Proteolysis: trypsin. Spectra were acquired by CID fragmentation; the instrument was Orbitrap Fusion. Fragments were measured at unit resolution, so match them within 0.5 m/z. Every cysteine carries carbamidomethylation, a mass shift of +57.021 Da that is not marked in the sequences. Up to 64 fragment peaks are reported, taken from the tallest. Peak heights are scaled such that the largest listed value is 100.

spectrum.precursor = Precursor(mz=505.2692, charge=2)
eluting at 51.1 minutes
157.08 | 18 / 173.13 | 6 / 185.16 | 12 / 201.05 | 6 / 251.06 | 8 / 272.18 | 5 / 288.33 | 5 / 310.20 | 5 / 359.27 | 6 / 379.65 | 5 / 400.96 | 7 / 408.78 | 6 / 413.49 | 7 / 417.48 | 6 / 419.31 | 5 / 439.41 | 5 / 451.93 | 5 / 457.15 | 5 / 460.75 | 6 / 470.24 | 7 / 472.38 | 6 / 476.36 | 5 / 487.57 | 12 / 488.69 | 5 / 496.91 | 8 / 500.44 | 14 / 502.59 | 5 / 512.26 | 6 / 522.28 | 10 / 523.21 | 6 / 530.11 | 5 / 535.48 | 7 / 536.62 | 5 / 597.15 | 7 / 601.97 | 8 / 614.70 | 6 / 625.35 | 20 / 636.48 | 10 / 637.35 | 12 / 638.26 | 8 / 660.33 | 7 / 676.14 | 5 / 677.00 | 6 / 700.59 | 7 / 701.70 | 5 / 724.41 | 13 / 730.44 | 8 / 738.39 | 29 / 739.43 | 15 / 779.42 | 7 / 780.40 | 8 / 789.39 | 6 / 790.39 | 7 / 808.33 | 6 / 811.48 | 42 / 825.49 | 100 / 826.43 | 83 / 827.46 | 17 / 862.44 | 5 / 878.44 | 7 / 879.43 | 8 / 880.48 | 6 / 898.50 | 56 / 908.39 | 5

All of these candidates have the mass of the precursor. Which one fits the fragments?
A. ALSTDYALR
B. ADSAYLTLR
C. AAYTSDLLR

Choose A, ALSTDYALR. Series b and y, matched ions: 11 for A, 3 for B and 3 for C.

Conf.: near certain
Assigned peaks: 288.33: y2, 359.27: y3, 522.28: y4, 637.35: y5, 738.39: y6, 825.49: y7, 185.16: b2, 272.18: b3, 470.24: b5-H2O, 157.08: y1-H2O or a2, 739.43: y6 13C